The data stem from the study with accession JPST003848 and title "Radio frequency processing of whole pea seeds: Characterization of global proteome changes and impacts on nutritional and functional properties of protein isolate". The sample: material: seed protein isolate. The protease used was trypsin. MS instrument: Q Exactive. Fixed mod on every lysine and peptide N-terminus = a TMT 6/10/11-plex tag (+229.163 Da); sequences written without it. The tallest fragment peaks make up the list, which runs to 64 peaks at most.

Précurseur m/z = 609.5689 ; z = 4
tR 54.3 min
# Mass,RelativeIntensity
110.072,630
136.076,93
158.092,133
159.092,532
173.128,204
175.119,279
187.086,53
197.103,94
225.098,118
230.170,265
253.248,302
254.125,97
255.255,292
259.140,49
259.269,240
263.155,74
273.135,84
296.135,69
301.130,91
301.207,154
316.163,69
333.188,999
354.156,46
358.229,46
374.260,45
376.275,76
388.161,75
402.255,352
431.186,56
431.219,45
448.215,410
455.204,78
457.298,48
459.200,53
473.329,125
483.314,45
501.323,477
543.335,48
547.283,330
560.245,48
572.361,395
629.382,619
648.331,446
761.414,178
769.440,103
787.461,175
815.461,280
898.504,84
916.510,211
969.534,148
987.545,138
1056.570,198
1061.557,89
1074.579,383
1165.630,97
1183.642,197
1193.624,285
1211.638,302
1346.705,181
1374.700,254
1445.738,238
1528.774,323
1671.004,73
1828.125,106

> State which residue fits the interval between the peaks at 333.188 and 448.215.
That is a gap of 115.027, so it matches aspartate (D) (residue mass 115.027).

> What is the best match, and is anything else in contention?
ATVAGWTASHYATQLTVDGTR 99%

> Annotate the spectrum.
- immonium H, 110.072
- immonium Y, 136.076
- y1-NH3, 158.092
- immonium W, 159.092
- y1, 175.119
- internal SH-CO, 197.103
- internal SH, 225.098
- cleaved tag, 230.170
- y2-NH3, 259.140
- internal HY-CO, 273.135
- internal ASH, 296.135
- internal HY, 301.130
- b1, 301.207
- y3-NH3, 316.163
- y3, 333.188
- a2, 374.260
- internal SHY, 388.161
- b2, 402.255
- y4-NH3, 431.186
- y4, 448.215
- internal ASHY, 459.200
- a3, 473.329
- b3-H2O, 483.314
- b3, 501.323
- y5, 547.283
- b4, 572.361
- b5, 629.382
- y6, 648.331
- y7, 761.414
- a6, 787.461
- b6, 815.461
- b7-H2O, 898.504
- b7, 916.510
- b8-H2O, 969.534
- b8, 987.545
- b9-H2O, 1056.570
- y10, 1061.557
- b9, 1074.579
- a10, 1183.642
- b10-H2O, 1193.624
- b10, 1211.638
- a11, 1346.705
- b11, 1374.700
- b12, 1445.738
- b13-H2O, 1528.774

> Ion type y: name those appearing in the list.
y1, y3, y4, y5, y6, y7 and y10.

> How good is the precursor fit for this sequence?
From the calculated m/z, 609.5684, an error of +0.9 ppm follows.

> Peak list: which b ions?
b1, b2, b3, b4, b5, b6, b7, b8, b9, b10, b11 and b12.

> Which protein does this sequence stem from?
Seed biotin-containing protein SBP65 (SBP65, Q41060, Pisum sativum), residues 327 to 347 (not unique: other genes encoding it, 1).